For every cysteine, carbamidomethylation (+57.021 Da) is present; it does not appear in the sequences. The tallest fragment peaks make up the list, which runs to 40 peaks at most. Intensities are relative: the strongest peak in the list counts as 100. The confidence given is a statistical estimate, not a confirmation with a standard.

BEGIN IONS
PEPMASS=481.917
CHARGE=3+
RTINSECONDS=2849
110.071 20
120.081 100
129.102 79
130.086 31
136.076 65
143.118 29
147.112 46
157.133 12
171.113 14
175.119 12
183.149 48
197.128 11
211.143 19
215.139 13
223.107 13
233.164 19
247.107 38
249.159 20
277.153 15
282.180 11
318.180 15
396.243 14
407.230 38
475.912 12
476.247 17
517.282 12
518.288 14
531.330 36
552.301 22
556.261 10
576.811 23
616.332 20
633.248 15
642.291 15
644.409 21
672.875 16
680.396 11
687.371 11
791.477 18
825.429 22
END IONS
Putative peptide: QYTEELKYLEK
Certainty: very likely
Mods: none; Elemental formula: C66H102N14O22; Calculated mass: 1442.7293 Da; Share of listed intensity explained: 34%; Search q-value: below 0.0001; Source protein: RNA-splicing ligase RtcB homolog (100123449, A0A7M7G7U7); Position in protein: 5-15; Taxon: Nasonia vitripennis; Neutral mass: 1442.729 Da
Interpreted peaks: 129.102 = y(1)-H2O, 130.086 = y(1)-NH3, 136.076 = imm. Y, 147.112 = y(1), 475.912 = precursor-H2O 3+, 476.247 = precursor-NH3 3+, 517.282 = y(8)-H2O 2+, 552.301 = y(4), 576.811 = y(9) 2+, 633.248 = b(5)-H2O, 680.396 = y(5)

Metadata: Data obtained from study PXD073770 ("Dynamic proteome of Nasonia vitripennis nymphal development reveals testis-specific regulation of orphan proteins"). Material from Nasonia vitripennis was analysed. The digesting enzyme was trypsin. The mass spectrometer used for acquisition was Q Exactive HF.